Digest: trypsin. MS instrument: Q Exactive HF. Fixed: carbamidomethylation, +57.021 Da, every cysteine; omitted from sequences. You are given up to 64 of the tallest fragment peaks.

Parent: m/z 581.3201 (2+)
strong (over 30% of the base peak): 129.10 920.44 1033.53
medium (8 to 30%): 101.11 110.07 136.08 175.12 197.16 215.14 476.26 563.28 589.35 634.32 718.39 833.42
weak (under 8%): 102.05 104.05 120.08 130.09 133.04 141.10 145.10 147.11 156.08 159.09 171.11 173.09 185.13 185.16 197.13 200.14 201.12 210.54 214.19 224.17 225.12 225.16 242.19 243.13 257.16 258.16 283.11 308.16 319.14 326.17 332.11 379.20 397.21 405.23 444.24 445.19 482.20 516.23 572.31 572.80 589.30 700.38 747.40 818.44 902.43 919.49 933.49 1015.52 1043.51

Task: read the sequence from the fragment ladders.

For the precursor at m/z 581.3201 in charge state 2+, the neutral mass is 1160.626 Da.

y series read C-terminus first; origin at water plus a proton (19.018):
y1 175.12: +156.10 = R
y3 405.23: +230.11 = a gap, perhaps E + T, or M + V
y4 476.26: +71.03 = A
y5 589.35: +113.09 = L/I
y6 718.39: +129.04 = E
y7 833.42: +115.03 = D
y8 920.44: +87.02 = S
y9 1033.53: +113.09 = L/I
The last y ion falls 128.10 short of MH+, which corresponds to K

Start at 1.007 (a proton) and follow the b series from the N-terminus:
b2 242.19: +241.18 = a gap, perhaps K + L/I
b4 444.24: +202.05 = a gap, perhaps D + S

Combined: KLSDELA[230.11 Da]R. These steps give only the mass of each gap. L stands for leucine or isoleucine, which have the same mass.

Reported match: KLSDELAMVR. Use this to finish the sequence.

230.11 Da is MV, whose residues add up to 230.109.
The whole peptide comes to 1160.622 Da, against 1160.626 measured.

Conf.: 99%
Marked peaks:
  101.11 a1
  102.05 immonium E
  104.05 immonium M
  175.12 y1
  185.13 internal LA
  201.12 internal LS
  214.19 a2
  215.14 internal EL-CO
  224.17 b2-H2O
  225.12 internal EL-H2O
  225.16 b2-NH3
  242.19 b2
  243.13 internal EL
  257.16 y2-NH3
  332.11 internal SDE
  405.23 y3
  444.24 b4
  445.19 internal LSDE
  476.26 y4
  572.31 precursor-H2O++
  572.80 precursor-NH3++
  589.35 y5
  700.38 y6-H2O
  718.39 y6
  833.42 y7
  902.43 y8-H2O
  920.44 y8
  1015.52 y9-H2O
  1033.53 y9